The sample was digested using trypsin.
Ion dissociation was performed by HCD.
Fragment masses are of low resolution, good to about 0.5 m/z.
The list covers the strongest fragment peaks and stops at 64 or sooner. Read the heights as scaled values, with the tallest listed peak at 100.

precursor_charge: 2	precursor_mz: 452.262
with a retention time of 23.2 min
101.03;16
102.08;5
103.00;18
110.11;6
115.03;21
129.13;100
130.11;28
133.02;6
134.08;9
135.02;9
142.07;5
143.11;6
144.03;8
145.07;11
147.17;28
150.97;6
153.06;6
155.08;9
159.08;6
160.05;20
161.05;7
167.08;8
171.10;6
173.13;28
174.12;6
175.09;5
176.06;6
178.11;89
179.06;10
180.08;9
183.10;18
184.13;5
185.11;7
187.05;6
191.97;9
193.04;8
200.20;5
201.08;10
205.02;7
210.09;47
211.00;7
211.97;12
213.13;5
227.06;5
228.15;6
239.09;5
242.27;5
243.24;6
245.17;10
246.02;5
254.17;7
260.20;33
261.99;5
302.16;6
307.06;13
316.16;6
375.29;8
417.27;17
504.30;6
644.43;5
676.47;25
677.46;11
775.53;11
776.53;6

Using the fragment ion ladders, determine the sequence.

The neutral mass calculated from the precursor m/z 452.262 and charge 2+ is 902.509 Da.

y ladder as read from the C-terminus, with water plus a proton (19.018) as the base:
y1 147.17: +128.15 = K/Q
y2 260.20: +113.03 = L/I
y3 375.29: +115.09 = D
y4 504.30: +129.01 = E
y6 676.47: +172.17 = a mass that would fit A + T, or D + G
y7 775.53: +99.06 = V
Subtracting the last y ion from MH+: 127.99 = K/Q

b series, N-terminal end first, starting from the mass of a proton (1.007):
b2 228.15: +227.14 = a mass that would fit A + R, or K/Q + V, or L/I + N
b(n) 644.43: +416.28 = residues not identified by this step
From: last b ion; to: whole peptide (MH+ - H2O); difference: 241.08 = a mass that would fit K/Q + L/I

From these steps alone: (K/Q)V[gap 172.17]EDL(K/Q). L stands for leucine or isoleucine, which have the same mass.

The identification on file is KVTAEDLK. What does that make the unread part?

172.17: TA, 172.085 by calculation
Peptide mass: 902.507 Da (calculated).

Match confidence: very high
Identified fragments: a1+ = 101.03, y1-H2O+ = 129.13, y1+ = 147.17, a2+ = 200.20, b2-H2O+ = 210.09, b2+ = 228.15, y2-H2O+ = 242.27, y2-NH3+ = 243.24, y2+ = 260.20, y3+ = 375.29, y4+ = 504.30, b6+ = 644.43, y6+ = 676.47, y6+ iso1 = 677.46, y7+ = 775.53, y7+ iso1 = 776.53